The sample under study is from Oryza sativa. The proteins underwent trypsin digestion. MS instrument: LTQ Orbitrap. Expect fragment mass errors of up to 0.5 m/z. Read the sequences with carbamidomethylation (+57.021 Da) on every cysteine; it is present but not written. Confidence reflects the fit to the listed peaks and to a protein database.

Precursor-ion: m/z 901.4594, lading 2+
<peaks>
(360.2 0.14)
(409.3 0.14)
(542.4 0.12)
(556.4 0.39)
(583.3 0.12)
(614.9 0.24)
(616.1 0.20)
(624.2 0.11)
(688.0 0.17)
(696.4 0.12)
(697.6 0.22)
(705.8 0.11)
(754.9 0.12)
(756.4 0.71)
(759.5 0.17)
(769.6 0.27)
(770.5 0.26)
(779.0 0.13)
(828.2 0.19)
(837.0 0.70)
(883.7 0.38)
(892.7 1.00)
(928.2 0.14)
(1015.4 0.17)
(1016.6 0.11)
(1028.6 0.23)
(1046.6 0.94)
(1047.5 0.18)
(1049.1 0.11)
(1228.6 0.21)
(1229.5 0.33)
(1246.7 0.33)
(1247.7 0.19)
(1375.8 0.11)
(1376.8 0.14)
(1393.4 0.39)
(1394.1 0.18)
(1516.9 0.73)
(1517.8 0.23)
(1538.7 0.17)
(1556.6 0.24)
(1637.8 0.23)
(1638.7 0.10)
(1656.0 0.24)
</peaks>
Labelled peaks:
- y3, 409.3
- y4, 556.4
- b5-H2O, 583.3
- b13++, 697.6
- y6, 756.4
- a7, 759.5
- b7-H2O, 769.6
- b14++, 779.0
- y15++, 837.0
- precursor-H2O++, 892.7
- y9, 1015.4
- b10-H2O, 1028.6
- b10, 1046.6
- b10 iso1, 1047.5
- b12-H2O, 1228.6
- b12, 1246.7
- b12 iso1, 1247.7
- b13-H2O, 1375.8
- b13-NH3, 1376.8
- y14, 1516.9
- y14 iso1, 1517.8
- b14-H2O, 1538.7
- b14, 1556.6
- b15-H2O, 1637.8
- b15-H2O iso1, 1638.7
- b15, 1656.0
Leading candidate: ERPAFSVSGDTVFYVK (0.99)
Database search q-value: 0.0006 | Order taken from the database: P3-V7, S8-D10, T11-V12